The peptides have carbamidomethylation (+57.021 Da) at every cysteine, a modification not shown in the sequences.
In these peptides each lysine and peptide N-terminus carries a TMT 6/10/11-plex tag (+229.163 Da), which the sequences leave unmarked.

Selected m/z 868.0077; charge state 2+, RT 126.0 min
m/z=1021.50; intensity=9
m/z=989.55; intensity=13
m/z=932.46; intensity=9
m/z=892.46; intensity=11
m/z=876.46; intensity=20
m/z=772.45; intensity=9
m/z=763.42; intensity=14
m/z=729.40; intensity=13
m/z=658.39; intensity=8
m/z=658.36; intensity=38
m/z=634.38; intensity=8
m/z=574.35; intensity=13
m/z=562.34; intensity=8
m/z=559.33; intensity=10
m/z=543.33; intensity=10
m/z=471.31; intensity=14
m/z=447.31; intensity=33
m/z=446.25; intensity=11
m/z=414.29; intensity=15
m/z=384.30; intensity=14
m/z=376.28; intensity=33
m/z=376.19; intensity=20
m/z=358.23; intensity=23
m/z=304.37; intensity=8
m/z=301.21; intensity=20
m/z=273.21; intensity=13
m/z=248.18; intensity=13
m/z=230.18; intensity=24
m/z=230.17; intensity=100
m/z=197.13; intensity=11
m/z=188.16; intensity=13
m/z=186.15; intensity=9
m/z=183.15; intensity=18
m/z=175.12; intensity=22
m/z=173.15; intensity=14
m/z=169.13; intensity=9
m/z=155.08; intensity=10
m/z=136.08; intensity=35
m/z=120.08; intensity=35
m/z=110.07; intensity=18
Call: ALEDAFLAIDAK (99%)
Modifications: only the fixed ones
Molecular formula: C74[13C]8H133N15[15N]2O23
Monoisotopic mass: 1733.9969 Da
Precursor mass error: +2.3 ppm
Explained intensity: 49%
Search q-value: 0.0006
Neutral mass: 1734.001 Da
Fragment assignments: 120.08: imm F; 230.17: intact tag; 273.21: a1; 301.21: b1; 376.28: y1; 414.29: b2; 447.31: y2; 543.33: b3; 562.34: y3; 658.36: b4; 658.39: y4-17; 729.40: b5; 876.46: b6; 989.55: b7

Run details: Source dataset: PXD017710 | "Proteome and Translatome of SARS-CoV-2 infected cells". The sample was taken from Homo sapiens. The sample: run type: fraction series; material: cells; fraction: 4. Proteolysis: trypsin. Instrument used: Q Exactive HF. Fragmentation used: HCD.